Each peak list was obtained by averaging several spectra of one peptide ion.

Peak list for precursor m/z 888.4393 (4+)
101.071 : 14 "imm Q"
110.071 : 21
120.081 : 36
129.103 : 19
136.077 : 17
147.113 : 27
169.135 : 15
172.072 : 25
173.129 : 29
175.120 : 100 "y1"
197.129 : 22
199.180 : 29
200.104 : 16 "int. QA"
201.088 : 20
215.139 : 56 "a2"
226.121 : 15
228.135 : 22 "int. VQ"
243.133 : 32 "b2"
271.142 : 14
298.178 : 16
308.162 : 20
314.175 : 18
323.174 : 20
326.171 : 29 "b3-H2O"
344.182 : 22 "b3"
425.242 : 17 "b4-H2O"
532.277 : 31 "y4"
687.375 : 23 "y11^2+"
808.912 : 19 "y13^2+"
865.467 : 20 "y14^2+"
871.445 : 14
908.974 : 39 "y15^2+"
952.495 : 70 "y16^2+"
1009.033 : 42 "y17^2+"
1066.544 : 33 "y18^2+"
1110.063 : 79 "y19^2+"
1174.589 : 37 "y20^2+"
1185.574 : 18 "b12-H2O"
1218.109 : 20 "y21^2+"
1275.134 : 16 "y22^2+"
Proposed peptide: ELTVQATTGTNSESDLSSIQDEIKSRLDEIDR (90%)
PTMs: none
Matched intensity: 67%
Bond coverage: 15 of 31
Protein: Flagellin (fliC, P04949)

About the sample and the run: Sample species: Escherichia coli. Note that fragmentation was by HCD.